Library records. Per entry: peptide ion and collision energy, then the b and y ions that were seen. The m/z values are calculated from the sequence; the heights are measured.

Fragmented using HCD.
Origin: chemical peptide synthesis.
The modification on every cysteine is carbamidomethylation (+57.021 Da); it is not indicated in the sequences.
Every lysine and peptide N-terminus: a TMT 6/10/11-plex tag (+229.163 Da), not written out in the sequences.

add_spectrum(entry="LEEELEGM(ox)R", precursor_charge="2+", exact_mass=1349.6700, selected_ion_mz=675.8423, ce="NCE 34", ms2=[(175.119, 89, "y1"), (322.154, 2, "y2"), (343.254, 61, "b1"), (379.176, 45, "y3"), (472.297, 51, "b2"), (508.218, 3, "y4"), (601.339, 67, "b3"), (621.302, 14, "y5"), (730.382, 100, "b4"), (750.345, 8, "y6"), (843.466, 59, "b5"), (879.388, 6, "y7"), (972.509, 70, "b6"), (1008.430, 7, "y8"), (1029.530, 33, "b7"), (1176.566, 6, "b8")])

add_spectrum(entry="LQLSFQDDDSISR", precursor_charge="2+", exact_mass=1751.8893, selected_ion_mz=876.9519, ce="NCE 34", ms2=[(175.119, 31, "y1"), (262.151, 9, "y2"), (343.254, 62, "b1"), (375.235, 5, "y3"), (462.267, 100, "y4"), (471.313, 67, "b2"), (577.294, 51, "y5"), (584.397, 29, "b3"), (671.429, 26, "b4"), (692.321, 37, "y6"), (807.348, 6, "y7"), (818.497, 11, "b5"), (935.406, 4, "y8"), (946.556, 7, "b6"), (1061.583, 12, "b7"), (1082.475, 7, "y9"), (1169.507, 15, "y10"), (1176.610, 10, "b8"), (1282.591, 9, "y11"), (1291.637, 14, "b9"), (1378.669, 4, "b10"), (1410.650, 7, "y12"), (1578.785, 2, "b12")])

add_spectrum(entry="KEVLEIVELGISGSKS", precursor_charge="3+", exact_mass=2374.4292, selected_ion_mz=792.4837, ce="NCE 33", ms2=[(358.739, 3, "b2++"), (404.242, 1, "y6++"), (408.273, 5, "b3++"), (463.308, 5, "y2"), (464.815, 7, "b4++"), (489.295, 2, "y8++"), (529.337, 39, "b5++"), (550.340, 6, "y3"), (585.879, 46, "b6++"), (607.361, 23, "y4"), (635.413, 48, "b7++"), (694.393, 45, "y5"), (699.934, 100, "b8++"), (756.476, 31, "b9++"), (784.987, 54, "b10++"), (807.477, 13, "y6"), (841.529, 9, "b11++"), (864.499, 41, "y7"), (885.045, 6, "b12++"), (928.623, 3, "b4"), (977.583, 12, "y8"), (1057.666, 5, "b5"), (1106.625, 10, "y9"), (1170.750, 4, "b6"), (1205.694, 5, "y10"), (1269.818, 3, "b7"), (1398.861, 3, "b8")])

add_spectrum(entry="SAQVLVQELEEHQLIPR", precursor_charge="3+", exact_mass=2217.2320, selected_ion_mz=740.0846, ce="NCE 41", ms2=[(175.119, 12, "y1"), (272.172, 32, "y2"), (317.202, 5, "b1"), (382.232, 5, "y6++"), (385.256, 9, "y3"), (388.239, 14, "b2"), (498.340, 14, "y4"), (516.298, 85, "b3"), (615.366, 100, "b4"), (626.398, 17, "y5"), (728.450, 66, "b5"), (763.457, 23, "y6"), (796.928, 2, "b12++"), (827.519, 23, "b6"), (860.957, 2, "b13++"), (892.500, 13, "y7"), (955.577, 6, "b7"), (1021.543, 15, "y8"), (1084.620, 6, "b8"), (1134.627, 11, "y9"), (1197.704, 1, "b9"), (1263.669, 8, "y10"), (1326.747, 2, "b10"), (1391.728, 6, "y11"), (1455.789, 2, "b11"), (1490.796, 3, "y12")])

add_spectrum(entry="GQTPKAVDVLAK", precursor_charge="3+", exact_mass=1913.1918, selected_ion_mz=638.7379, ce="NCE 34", ms2=[(287.192, 4, "b1"), (376.276, 10, "y1"), (415.250, 6, "b2"), (447.313, 14, "y2"), (485.808, 8, "b5++"), (516.298, 8, "b3"), (521.326, 15, "b6++"), (560.397, 13, "y3"), (570.861, 17, "b7++"), (628.374, 100, "b8++"), (659.465, 33, "y4"), (677.908, 16, "b9++"), (699.958, 15, "y9++"), (734.450, 10, "b10++"), (750.482, 5, "y10++"), (769.969, 6, "b11++"), (774.492, 10, "y5"), (814.511, 2, "y11++"), (873.561, 3, "y6"), (944.598, 3, "y7")])

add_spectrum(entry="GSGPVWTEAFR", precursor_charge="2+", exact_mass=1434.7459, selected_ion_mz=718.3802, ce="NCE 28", ms2=[(175.119, 76, "y1"), (287.192, 32, "b1"), (322.187, 9, "y2"), (374.224, 29, "b2"), (393.224, 100, "y3"), (431.245, 34, "b3"), (522.267, 18, "y4"), (623.315, 7, "y5"), (627.366, 70, "b5"), (809.394, 14, "y6"), (813.446, 36, "b6"), (914.493, 13, "b7"), (1005.515, 17, "y8"), (1043.536, 37, "b8"), (1062.537, 15, "y9"), (1114.573, 19, "b9"), (1149.569, 10, "y10"), (1261.641, 16, "b10")])

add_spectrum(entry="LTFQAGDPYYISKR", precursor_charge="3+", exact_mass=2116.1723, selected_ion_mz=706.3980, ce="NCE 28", ms2=[(175.119, 2, "y1"), (343.254, 3, "b1"), (444.302, 2, "b2"), (578.340, 100, "y7++"), (591.370, 2, "b3"), (719.429, 2, "b4"), (887.970, 3, "y13++"), (962.514, 23, "b7")])